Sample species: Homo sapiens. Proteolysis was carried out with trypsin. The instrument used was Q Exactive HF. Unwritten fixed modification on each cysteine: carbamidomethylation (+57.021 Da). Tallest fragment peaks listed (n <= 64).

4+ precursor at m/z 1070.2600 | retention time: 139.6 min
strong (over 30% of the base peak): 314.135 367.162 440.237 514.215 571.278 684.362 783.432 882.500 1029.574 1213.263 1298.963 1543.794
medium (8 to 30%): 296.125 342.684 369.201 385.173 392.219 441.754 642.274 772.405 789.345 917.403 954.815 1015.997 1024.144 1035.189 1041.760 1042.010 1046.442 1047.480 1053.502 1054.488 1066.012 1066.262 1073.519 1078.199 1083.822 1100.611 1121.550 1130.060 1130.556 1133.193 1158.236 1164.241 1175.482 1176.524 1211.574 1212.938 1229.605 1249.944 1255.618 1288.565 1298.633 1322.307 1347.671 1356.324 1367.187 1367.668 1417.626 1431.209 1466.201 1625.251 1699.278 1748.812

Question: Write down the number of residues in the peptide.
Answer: 37 residues long.

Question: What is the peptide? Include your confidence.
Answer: DPTAEQFQEELEKFQQAIDSREDPVSCAFVVLMAHGR (very high)

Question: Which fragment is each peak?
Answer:
783.432  y7
684.362  y6
1298.963  y33 3+ isotope
571.278  y5
1213.263  y31 3+ isotope
882.500  y8
367.162  b4-H2O
514.215  b5
1543.794  y14
314.135  b3
1029.574  y9
440.237  y4
642.274  b6
296.125  b3-H2O
1015.997  y18 2+
1298.633  y33 3+
789.345  b7
1066.262  parent-NH3 4+ isotope
1121.550  y20-NH3 2+
385.173  b4
369.201  y3
1322.307  y34 3+
1255.618  y32 3+
1066.012  parent-NH3 4+
1229.605  y22 2+
1130.556  y20 2+ isotope
1367.187  y24 2+
1212.938  y31 3+
1347.671  y12
1100.611  y10
917.403  b8
1083.822  b28 3+
1046.442  b9
1417.626  b12
1625.251  b28 2+
1175.482  b10
772.405  y14 2+
1466.201  b25 2+
392.219  y7 2+
342.684  y6 2+
1035.189  y27 3+
441.754  y8 2+
1073.519  y19 2+
1130.060  y20 2+
1288.565  b11
1078.199  y28 3+
1431.209  y25 2+

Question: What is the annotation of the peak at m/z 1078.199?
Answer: Ion y28 3+ is the peak at m/z 1078.199: the last 28 residues (ELEKFQQAIDSREDPVSCAFVVLMAHGR), charge 3+.

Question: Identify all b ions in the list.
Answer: b3, b4, b5, b6, b7, b8, b9, b10, b11, b12, b25 and b28.

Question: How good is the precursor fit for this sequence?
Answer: The calculated m/z equals 1070.2612; accordingly, the error equals -1.1 ppm.

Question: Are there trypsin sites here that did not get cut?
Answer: 2 left uncut: after K13 and R21.